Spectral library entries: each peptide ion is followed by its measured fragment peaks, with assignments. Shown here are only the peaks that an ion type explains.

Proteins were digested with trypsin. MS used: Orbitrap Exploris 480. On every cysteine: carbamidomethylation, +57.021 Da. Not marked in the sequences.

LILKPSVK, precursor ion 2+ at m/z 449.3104
    (129.102 20%) [y1-H2O]
    (130.086 8%) [y1-NH3]
    (147.113 9%) [y1]
    (185.092 2%) [int. PS]
    (199.180 63%) [a2]
    (227.175 19%) [b2]
    (242.186 6%) [int. LK]
    (246.181 4%) [y2]
    (266.150 4%) [int. PSV-H2O]
    (284.161 6%) [int. PSV]
    (315.203 1%) [y3-H2O]
    (333.213 3%) [y3]
    (340.260 1%) [b3]
    (412.255 12%) [y4-H2O]
    (430.265 80%) [y4]
    (540.350 4%) [y5-H2O]
    (558.360 27%) [y5]
    (652.438 2%) [b6]
    (653.434 6%) [y6-H2O]
    (671.443 100%) [y6]
    (751.507 2%) [b7]
    (784.528 34%) [y7]
    (897.612 17%) [precursor]
ID confidence: 99%

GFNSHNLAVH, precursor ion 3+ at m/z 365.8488
    (110.071 49%) [imm(H)]
    (120.081 100%) [imm(F)]
    (156.077 72%) [y1]
    (177.102 68%) [a2]
    (205.097 6%) [b2]
    (225.098 6%) [int. SH]
    (228.134 5%) [int. NL]
    (255.146 7%) [y2]
    (299.171 5%) [int. NLA]
    (326.183 5%) [y3]
    (339.141 5%) [int. NSH]
    (436.230 5%) [int. HNLA]
    (439.265 6%) [y4]
    (453.184 4%) [int. NSHN]
    (553.308 20%) [y5]
    (690.369 30%) [y6]
    (777.396 19%) [y7]
    (874.418 16%) [y8-NH3]
    (891.443 13%) [y8]
ID confidence: 99%

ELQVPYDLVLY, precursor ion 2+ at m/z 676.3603
    (136.076 28%) [imm(Y)]
    (182.081 52%) [y1]
    (185.165 9%) [int. LV-CO]
    (197.128 10%) [int. VP]
    (200.139 5%) [int. QV-CO]
    (201.123 6%) [int. DL-CO]
    (213.160 11%) [int. LV]
    (215.139 13%) [a2]
    (225.123 12%) [b2-H2O]
    (228.134 7%) [int. QV]
    (229.118 7%) [int. DL]
    (233.129 8%) [int. PY-CO]
    (242.150 6%) [int. LQ]
    (243.135 6%) [b2]
    (261.124 5%) [int. PY]
    (295.165 60%) [y2]
    (328.186 6%) [int. DLV]
    (341.218 4%) [int. LQV]
    (353.182 55%) [b3-H2O]
    (371.193 62%) [b3]
    (376.150 100%) [int. PYD]
    (392.181 4%) [int. YDL]
    (442.266 7%) [a4]
    (452.251 20%) [b4-H2O]
    (470.261 33%) [b4]
    (475.218 8%) [int. VPYD]
    (489.234 90%) [int. PYDL]
    (588.302 56%) [int. PYDLV]
    (701.388 9%) [int. PYDLVL]
    (827.396 4%) [b7-H2O]
    (845.403 24%) [b7]
    (930.497 6%) [a8]
    (940.479 6%) [b8-H2O]
    (958.488 65%) [b8]
    (1057.564 11%) [b9]
ID confidence: 99%